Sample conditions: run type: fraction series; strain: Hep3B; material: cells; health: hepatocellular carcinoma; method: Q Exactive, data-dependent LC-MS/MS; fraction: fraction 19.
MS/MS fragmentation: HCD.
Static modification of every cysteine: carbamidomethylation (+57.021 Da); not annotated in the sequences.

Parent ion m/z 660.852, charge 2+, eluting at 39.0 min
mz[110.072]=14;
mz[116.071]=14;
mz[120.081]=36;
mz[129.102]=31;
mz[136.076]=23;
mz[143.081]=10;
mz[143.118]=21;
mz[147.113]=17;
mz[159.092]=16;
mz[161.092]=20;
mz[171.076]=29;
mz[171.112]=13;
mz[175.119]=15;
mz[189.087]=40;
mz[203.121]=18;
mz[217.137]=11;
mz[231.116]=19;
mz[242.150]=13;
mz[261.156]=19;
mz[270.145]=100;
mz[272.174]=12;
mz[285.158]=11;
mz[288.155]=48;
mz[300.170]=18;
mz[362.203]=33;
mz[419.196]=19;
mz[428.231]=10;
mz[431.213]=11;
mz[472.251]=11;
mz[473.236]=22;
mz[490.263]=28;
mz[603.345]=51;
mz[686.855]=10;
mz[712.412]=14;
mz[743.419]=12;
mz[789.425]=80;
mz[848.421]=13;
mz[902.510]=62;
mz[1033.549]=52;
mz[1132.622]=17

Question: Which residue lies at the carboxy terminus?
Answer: K, that is, lysine.

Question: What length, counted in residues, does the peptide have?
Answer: Peptide length = 11 residues.

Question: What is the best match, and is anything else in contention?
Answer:
1) STVMLWLQTNK	confident

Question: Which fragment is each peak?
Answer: y1-H2O at 129.102, y1 at 147.113, imm W at 159.092, a2 at 161.092, b2-H2O at 171.076, b2 at 189.087, internal VM-CO at 203.121, internal VM at 231.116, internal LQ at 242.150, y2 at 261.156, b3-H2O at 270.145, internal LW-CO at 272.174, b3 at 288.155, internal LW at 300.170, y3 at 362.203, b4 at 419.196, internal WLQ at 428.231, internal MLW at 431.213, y4-H2O at 472.251, y4-NH3 at 473.236, y4 at 490.263, y5 at 603.345, y6 at 789.425, y7 at 902.510, y8 at 1033.549, y9 at 1132.622

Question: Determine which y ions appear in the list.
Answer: y1, y2, y3, y4, y5, y6, y7, y8 and y9.

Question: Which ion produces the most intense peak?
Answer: The ion at m/z 270.145 is b3-H2O, corresponding to the first 3 residues (STV), charge 1+ after loss of water.

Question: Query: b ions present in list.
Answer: b2, b3 and b4.

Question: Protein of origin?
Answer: F-actin-capping protein subunit beta (CAPZB, P47756), residues 171 to 181.